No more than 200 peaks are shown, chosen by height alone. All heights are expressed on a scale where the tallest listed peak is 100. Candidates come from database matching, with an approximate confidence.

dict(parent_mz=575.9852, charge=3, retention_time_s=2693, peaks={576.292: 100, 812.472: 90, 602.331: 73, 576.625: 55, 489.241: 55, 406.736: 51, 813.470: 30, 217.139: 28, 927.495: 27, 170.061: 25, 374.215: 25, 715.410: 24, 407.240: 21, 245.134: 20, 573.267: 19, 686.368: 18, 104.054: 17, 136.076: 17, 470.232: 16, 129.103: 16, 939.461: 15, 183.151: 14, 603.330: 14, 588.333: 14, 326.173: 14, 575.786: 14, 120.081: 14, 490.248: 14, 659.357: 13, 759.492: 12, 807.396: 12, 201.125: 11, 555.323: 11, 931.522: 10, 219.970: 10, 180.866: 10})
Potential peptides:
1) MLAAEGLIDPLLDAGAR	very high
Modified residues: none
Molecular formula: C75H128N20O24S
Calculated mass: 1724.9131 Da
Error: +12.0 ppm
Intensity explained: 58%
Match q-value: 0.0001
Precursor neutral mass: 1724.934 Da
Order not fixed by the main ion series: M1-L2, A3-G6, A14-R17
Annotation: y4 (374.215), y5 (489.241), y6 (602.331), y7 (715.410), y8 (812.472), y8 2+ (406.736), y9 (927.495), b2 (245.134), b6 (573.267), b7 (686.368), a2 (217.139), IDP internal (326.173), imm. M (104.054), y8 2+ iso1 (407.240), y5 iso1 (490.248), y6 iso1 (603.330), y8 iso1 (813.470)

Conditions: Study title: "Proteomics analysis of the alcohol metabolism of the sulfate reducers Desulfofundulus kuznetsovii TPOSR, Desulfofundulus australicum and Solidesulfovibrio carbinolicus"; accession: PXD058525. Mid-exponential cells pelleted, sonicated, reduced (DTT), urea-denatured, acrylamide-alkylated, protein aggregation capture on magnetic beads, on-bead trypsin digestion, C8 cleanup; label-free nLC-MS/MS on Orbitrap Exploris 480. Sample details: material: cells; genotype: wild type; treatment: electron donor: methanol; dose: 20 mM; medium: sulfate basal medium with cobalt and vitamin B12; time: mid-exponential phase. Proteolytic enzyme: trypsin. Peptides were fragmented with HCD and the spectra were recorded on Orbitrap Exploris 480.